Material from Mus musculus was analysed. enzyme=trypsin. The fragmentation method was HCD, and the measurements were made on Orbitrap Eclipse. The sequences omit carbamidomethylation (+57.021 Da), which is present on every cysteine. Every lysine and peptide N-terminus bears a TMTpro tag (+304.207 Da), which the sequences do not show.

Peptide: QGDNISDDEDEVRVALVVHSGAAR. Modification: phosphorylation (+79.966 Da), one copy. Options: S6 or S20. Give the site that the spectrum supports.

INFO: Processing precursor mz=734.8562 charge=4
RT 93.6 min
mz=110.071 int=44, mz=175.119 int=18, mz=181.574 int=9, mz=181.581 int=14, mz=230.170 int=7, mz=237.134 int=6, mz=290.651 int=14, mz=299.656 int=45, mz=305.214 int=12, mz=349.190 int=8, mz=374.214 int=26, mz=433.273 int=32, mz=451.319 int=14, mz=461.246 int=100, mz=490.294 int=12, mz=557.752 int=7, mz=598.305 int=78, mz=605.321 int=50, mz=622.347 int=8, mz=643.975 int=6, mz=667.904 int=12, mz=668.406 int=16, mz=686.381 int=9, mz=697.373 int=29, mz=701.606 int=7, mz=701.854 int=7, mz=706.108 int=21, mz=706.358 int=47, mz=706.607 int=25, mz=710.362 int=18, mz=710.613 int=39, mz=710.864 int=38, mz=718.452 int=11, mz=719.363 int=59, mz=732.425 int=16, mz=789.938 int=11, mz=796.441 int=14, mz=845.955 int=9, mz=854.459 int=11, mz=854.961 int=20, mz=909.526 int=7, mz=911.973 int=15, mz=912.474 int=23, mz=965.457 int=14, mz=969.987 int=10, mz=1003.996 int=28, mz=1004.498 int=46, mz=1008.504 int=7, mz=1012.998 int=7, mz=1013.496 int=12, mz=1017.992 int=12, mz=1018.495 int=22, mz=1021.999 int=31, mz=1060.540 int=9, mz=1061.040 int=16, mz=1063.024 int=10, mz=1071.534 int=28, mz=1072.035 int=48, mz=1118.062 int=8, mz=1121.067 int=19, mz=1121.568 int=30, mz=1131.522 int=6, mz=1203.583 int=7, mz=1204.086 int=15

The assignment to S6 agrees with y6(2+) at 299.656, y5 at 461.246 and y6 at 598.305, while the assignment to S20 does not. site: S6 | peptide: QGDNIS[+79.9663]DDEDEVRVALVVHSGAAR.

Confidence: 0.99
Labelled peaks:
175.119	y1
374.214	y4
461.246	y5
598.305	y6
299.656	y6(2+)
697.373	y7
349.190	y7(2+)
796.441	y8
909.526	y9
667.904	y13(2+)
732.425	y14(2+)
789.938	y15(2+)
854.459	y16(2+)
911.973	y17(2+)
433.273	b1
490.294	b2
605.321	b3
719.363	b4
290.651	y6-H2O(2+)
1003.996	y19-H3PO4(2+)
1060.540	y20-H3PO4(2+)
1203.583	y23-H3PO4(2+)
1131.522	b8-H3PO4
965.457	b15-H3PO4(2+)
1021.999	b16-H3PO4(2+)
1071.534	b17-H3PO4(2+)
1121.067	b18-H3PO4(2+)
710.362	parent-H3PO4(4+)
237.134	internal VH
110.071	immonium H
305.214	whole tag
668.406	y13(2+) 13C
710.613	parent-H3PO4(4+) 13C
710.864	parent-H3PO4(4+) 13C2
854.961	y16(2+) 13C
912.474	y17(2+) 13C
1004.498	y19-H3PO4(2+) 13C
1061.040	y20-H3PO4(2+) 13C
1072.035	b17-H3PO4(2+) 13C
1121.568	b18-H3PO4(2+) 13C
1204.086	y23-H3PO4(2+) 13C